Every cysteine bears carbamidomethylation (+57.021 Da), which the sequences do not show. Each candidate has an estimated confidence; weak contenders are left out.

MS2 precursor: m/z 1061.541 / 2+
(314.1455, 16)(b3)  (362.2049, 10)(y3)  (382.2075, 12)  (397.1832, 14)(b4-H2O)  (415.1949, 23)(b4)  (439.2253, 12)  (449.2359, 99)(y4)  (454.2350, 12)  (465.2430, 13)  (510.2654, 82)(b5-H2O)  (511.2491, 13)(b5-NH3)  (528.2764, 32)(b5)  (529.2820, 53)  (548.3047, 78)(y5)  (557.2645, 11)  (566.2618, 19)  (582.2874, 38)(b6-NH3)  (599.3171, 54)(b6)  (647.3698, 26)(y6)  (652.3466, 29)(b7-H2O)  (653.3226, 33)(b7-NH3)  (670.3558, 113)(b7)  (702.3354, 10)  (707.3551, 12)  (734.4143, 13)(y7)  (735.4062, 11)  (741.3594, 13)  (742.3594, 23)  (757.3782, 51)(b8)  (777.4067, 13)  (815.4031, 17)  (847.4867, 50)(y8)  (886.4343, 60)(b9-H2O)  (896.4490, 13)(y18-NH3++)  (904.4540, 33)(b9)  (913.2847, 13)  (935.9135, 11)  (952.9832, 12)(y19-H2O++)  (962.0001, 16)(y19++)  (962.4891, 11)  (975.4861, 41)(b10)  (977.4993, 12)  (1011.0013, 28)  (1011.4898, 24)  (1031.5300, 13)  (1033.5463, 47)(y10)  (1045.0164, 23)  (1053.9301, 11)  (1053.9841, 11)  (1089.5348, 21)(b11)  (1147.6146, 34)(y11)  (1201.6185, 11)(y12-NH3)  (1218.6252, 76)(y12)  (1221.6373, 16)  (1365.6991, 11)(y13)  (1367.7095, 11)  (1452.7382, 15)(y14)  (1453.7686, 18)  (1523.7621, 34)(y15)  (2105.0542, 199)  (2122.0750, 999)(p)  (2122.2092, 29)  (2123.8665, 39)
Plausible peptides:
1. AQNTIAASFANGELSVVSNTK 99%
PTMs: none
Calculated mass: 2121.0702 Da
Share of listed intensity explained: 76%
Backbone bonds with an ion: 16 of 20
Precursor neutral mass: 2121.067 Da

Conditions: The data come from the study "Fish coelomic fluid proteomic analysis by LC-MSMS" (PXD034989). Proteolytic enzyme: trypsin. Data acquired on timsTOF Pro.